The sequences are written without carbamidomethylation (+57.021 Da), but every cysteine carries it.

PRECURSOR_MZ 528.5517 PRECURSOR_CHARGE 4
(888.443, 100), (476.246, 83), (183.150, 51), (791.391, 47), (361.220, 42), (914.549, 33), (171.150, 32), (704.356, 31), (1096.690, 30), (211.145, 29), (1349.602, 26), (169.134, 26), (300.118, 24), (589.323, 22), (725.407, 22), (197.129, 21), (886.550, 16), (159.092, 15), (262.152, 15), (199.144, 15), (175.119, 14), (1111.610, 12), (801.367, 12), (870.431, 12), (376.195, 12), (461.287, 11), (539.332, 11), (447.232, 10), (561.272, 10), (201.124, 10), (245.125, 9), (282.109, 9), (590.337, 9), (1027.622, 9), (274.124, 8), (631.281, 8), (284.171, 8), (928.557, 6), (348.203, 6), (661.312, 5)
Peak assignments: y1 +R at 175.12 | y2 +S at 262.15 | y3 +V at 361.22 | y4 +D at 476.25 | y6 +DI at 704.36 | y7 +S at 791.39 | y8 +P at 888.44 | b2 +VP at 197.13 | b9 at 1027.62 | y2-NH3 at 245.13 | y8-H2O at 870.43 | a2 at 169.13 | int PL-CO at 183.15 | int PL at 211.15 | int PSD-H2O at 282.11 | int PSD at 300.12 | int PLH at 348.20 | int LPLH at 461.29
Candidates, best first:
- VPLPLHLKEPVPSDIDVSR	very high
Molecular formula: C96H159N25O28 | Precursor error: -0.4 ppm | Explained intensity: 62% | Bonds covered: 9 of 18

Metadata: Material from Verticillium dahliae JR2 was analysed. The sample: strain: JR2; material: mycelium; medium: simulated xylem medium; time: 2 days; extract: GFP pull-down eluate. Enzymatic digestion was performed using trypsin. Spectra from Q Exactive HF. Fragment m/z values are singly charged equivalents where a charge could be assigned, and as recorded otherwise.